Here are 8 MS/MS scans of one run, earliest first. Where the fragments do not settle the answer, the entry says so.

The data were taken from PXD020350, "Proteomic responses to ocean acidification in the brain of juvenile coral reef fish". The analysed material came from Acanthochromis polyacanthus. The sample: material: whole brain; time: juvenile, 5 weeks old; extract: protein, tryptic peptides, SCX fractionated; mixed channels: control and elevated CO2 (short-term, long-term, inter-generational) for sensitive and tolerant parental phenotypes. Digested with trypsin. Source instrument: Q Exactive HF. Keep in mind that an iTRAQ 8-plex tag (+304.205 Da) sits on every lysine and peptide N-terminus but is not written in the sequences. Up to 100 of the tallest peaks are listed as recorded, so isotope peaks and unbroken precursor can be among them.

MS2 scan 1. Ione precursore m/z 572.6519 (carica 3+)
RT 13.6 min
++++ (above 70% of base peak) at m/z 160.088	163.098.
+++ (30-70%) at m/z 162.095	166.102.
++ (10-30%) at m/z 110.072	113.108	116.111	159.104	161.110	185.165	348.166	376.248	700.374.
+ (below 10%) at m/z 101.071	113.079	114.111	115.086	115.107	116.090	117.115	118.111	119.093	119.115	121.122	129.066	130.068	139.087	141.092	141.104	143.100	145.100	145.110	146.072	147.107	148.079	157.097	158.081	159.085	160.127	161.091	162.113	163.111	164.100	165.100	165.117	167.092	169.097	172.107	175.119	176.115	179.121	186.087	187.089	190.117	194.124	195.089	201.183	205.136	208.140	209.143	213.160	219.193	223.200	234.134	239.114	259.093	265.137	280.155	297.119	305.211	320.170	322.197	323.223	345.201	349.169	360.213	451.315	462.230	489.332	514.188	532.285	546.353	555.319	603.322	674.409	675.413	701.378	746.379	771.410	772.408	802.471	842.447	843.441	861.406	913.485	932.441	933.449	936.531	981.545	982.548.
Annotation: none made
Best match: unidentified

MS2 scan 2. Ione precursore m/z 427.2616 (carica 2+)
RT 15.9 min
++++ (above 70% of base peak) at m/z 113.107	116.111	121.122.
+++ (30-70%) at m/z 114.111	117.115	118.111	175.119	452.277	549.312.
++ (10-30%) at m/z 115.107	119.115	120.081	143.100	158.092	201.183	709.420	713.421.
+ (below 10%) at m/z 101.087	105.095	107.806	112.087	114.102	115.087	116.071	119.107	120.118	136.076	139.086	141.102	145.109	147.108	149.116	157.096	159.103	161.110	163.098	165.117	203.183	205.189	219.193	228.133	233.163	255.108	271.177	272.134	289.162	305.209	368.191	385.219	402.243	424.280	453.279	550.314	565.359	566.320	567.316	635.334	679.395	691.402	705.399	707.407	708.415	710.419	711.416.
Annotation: none made
Best match: unidentified

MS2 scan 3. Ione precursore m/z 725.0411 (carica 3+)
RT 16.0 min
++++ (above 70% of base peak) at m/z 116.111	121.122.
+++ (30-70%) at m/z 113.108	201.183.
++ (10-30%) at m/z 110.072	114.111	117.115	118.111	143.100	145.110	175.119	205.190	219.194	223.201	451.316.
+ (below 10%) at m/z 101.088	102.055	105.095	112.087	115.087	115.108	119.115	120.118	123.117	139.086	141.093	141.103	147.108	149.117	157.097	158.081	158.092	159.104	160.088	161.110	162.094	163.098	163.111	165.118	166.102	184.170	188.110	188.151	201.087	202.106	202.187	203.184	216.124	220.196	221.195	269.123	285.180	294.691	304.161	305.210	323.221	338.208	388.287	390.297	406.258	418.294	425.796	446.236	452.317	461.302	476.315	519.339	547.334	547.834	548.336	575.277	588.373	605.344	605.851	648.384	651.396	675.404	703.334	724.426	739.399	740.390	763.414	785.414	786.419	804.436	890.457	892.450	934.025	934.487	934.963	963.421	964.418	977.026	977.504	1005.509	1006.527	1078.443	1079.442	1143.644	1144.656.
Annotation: none made
Best match: no reliable match

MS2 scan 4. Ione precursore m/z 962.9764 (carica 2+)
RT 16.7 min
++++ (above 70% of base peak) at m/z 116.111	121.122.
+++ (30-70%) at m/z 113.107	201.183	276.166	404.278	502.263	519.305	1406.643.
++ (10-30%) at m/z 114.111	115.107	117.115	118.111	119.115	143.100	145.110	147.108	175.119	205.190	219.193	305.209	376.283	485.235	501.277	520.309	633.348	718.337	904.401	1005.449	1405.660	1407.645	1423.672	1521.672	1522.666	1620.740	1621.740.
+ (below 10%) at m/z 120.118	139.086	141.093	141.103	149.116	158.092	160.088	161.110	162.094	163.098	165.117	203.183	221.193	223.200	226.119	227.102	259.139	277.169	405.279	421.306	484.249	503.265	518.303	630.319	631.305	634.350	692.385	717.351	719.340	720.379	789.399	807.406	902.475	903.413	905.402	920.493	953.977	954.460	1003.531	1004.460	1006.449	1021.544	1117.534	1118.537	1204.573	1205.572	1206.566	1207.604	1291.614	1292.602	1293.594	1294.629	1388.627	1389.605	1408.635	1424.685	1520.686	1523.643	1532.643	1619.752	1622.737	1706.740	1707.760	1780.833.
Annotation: none made
Best match: unknown
Seems to contain ions of: VDNSSLTGESEPQTR/2 at m/z 962.48, with y1 175.119, y2 276.166, y4 501.277, b2 519.305, y5 630.319, b3 633.348, y6 717.351, b4 720.379, y8 903.413, b6 920.493, y9 1004.460, b7 1021.544, y11 1204.573, b9 1207.604, y12 1291.614, y13 1405.660, y14 1520.686

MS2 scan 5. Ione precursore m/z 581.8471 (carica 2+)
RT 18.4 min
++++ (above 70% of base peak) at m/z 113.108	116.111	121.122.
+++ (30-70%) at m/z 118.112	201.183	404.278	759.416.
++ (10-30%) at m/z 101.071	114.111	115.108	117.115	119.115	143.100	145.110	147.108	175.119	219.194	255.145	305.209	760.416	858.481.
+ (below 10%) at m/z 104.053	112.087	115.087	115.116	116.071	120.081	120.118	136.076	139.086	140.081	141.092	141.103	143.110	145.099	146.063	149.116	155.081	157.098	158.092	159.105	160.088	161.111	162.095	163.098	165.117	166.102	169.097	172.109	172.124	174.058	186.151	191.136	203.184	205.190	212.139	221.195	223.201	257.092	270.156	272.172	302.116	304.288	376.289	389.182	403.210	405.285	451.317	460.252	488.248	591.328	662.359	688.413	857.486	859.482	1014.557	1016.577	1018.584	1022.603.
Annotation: {"112.087": "imm(R-NH3)", "113.108": "reporter ion", "114.111": "reporter ion", "115.108": "reporter ion", "115.116": "reporter ion", "116.111": "reporter ion", "117.115": "reporter ion", "118.112": "reporter ion", "119.115": "reporter ion", "120.118": "reporter ion", "121.122": "reporter ion", "136.076": "imm(Y)", "158.092": "y1-NH3", "175.119": "y1", "255.145": "y2-NH3", "272.172": "y2", "376.289": "a1", "389.182": "PAYG internal", "404.278": "b1", "405.285": "b1+i", "488.248": "PAYGV internal", "591.328": "y5", "662.359": "y6", "759.416": "y7", "760.416": "y7+i"}
Best match: VPAYGVPR
P(correct): 0.75
Also possible: none in contention

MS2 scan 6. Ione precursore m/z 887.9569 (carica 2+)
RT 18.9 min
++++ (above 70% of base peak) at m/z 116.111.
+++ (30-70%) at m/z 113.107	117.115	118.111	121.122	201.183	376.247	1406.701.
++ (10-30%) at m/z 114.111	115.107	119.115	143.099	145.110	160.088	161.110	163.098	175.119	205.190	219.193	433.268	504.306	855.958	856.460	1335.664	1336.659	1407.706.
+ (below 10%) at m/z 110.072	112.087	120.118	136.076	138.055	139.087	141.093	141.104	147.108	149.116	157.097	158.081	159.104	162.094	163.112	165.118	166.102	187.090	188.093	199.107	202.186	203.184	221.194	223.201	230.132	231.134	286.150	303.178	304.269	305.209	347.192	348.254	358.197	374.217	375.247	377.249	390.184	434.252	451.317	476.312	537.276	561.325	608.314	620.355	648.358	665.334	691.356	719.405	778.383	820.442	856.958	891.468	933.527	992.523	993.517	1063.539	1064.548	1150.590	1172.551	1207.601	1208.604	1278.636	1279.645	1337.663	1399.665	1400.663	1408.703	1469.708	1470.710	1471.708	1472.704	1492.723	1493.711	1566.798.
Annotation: none made
Best match: no confident match

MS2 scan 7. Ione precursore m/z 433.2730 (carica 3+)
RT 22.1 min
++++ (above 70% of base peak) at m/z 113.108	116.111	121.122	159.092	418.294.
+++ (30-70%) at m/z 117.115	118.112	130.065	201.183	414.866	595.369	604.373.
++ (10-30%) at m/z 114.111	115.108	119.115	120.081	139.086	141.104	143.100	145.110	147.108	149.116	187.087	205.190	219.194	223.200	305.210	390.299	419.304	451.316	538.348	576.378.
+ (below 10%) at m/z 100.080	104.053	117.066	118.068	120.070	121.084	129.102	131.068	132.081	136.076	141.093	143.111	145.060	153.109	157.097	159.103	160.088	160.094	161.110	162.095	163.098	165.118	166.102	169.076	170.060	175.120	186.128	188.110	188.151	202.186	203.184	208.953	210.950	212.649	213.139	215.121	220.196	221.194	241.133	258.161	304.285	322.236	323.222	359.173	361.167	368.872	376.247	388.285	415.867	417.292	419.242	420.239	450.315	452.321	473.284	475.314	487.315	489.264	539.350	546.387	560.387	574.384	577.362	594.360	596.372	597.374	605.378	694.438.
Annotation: none made
Best match: unknown

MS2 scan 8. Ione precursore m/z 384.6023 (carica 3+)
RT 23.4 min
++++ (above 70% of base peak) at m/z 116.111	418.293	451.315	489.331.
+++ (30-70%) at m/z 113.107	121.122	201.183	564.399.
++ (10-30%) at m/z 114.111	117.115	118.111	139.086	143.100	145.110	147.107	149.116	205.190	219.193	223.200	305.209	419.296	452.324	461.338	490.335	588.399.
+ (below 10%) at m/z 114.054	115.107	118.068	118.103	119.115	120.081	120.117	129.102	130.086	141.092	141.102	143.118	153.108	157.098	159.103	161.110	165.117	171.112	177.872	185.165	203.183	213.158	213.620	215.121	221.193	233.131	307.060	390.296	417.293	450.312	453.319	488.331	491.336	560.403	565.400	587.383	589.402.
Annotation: none made
Best match: unassigned